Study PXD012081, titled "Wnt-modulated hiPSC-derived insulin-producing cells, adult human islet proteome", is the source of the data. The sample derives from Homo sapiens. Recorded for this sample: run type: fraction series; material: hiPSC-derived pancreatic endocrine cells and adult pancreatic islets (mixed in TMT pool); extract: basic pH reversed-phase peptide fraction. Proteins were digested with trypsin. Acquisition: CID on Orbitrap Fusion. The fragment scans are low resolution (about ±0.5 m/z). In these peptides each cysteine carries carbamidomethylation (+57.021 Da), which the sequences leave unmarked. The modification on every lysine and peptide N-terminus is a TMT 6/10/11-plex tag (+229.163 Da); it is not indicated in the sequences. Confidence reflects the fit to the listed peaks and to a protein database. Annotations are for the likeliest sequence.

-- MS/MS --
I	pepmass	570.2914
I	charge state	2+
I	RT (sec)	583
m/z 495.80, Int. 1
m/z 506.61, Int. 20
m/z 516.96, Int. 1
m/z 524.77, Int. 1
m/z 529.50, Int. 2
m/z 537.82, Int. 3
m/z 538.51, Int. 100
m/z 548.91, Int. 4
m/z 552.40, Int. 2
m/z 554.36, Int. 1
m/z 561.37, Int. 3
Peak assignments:
  506.61 y4
  561.37 precursor-H2O^2
Proposed peptide: M(+15.99)QEM(+15.99)IAR
Confidence: low, 60%
Precursor neutral mass: 1138.568 Da